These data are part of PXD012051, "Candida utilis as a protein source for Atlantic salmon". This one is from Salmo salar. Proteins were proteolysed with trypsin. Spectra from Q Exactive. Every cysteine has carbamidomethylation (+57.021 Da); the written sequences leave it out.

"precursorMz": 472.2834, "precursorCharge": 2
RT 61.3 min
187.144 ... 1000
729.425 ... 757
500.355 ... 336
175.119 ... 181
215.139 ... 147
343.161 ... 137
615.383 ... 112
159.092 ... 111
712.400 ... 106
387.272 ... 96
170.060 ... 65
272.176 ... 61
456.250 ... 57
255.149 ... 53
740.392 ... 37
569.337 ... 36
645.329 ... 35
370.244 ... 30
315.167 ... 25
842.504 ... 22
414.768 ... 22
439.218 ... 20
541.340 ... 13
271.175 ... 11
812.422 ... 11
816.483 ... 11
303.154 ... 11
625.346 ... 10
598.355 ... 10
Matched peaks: 175.119 y1, 387.272 y3, 500.355 y4, 615.383 y5, 729.425 y6, 842.504 y7, 215.139 b2, 370.244 y3-NH3, 598.355 y5-NH3, 712.400 y6-NH3, 187.144 a2, 343.161 internal IND
Likeliest peptide: TINDILVR
Estimated confidence: firm, 99%
Modified residues: none
Error: +2.6 ppm
Share of listed intensity explained: 83%
Bond coverage: 6 of 7
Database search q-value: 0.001
Precursor neutral mass: 942.552 Da
Residues the ladder does not order: L6-V7